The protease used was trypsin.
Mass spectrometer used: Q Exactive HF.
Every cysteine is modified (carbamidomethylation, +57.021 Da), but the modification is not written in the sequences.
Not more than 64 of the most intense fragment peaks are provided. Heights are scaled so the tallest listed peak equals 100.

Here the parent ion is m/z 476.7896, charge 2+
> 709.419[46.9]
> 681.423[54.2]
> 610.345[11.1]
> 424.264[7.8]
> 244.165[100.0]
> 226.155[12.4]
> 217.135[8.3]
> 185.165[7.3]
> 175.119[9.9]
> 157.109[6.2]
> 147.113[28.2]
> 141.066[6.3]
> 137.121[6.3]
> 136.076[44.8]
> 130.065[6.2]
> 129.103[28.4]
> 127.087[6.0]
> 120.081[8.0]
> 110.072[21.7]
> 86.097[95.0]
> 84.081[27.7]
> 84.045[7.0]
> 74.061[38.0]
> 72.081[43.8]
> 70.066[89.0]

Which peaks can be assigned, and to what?
  147.113 y(1) +K
  244.165 y(2) +P
  424.264 b(4)
  610.345 b(5) +W
  709.419 b(6) +V
  129.103 y(1)-H2O
  226.155 y(2)-H2O
  681.423 a(6)
  70.066 imm(P)
  72.081 imm(V)
  84.081 imm(K-NH3)
  86.097 imm(L/I)

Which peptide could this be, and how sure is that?
* RLPGWVPK: 99%

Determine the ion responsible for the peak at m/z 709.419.
The signal at m/z 709.419 corresponds to b(6), namely the first 6 residues (RLPGWV), charge 1+.

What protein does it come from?
DUF445 domain-containing protein (PWF71_12275, A0AAJ5SLR3, Microbacterium maritypicum), residues 224 to 231 (other genes whose proteins hold it: 3).

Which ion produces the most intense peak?
m/z: 244.165 | Ion: y(2) | Description: the last 2 residues (PK), charge 1+

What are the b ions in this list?
b4, b5 and b6.